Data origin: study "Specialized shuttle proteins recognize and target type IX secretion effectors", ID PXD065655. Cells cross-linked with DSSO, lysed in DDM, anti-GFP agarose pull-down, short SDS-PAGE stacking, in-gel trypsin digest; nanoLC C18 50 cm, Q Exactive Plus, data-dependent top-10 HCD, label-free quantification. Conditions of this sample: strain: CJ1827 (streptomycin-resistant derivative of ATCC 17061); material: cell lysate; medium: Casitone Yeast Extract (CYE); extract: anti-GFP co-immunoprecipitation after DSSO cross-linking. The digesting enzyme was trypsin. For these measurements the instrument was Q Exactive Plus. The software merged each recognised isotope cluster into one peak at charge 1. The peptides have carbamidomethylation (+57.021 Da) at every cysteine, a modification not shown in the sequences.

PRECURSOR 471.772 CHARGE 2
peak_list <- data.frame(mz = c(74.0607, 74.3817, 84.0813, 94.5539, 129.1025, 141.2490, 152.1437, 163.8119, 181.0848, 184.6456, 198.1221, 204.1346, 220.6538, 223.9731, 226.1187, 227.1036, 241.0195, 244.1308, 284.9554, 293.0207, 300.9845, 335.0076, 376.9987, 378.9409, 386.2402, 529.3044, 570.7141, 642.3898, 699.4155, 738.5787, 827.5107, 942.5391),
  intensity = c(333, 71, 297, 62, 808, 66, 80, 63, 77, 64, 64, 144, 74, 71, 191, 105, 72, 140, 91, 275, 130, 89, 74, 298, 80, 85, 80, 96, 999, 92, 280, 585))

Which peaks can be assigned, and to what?
529.3044: y4
642.3898: y5
699.4155: y6
827.5107: y7
244.1308: b2
129.1025: y1-H2O
226.1187: b2-H2O
227.1036: b2-NH3
942.5391: parent
84.0813: imm(K-NH3)

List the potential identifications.
#1 DKGIERPK (firm)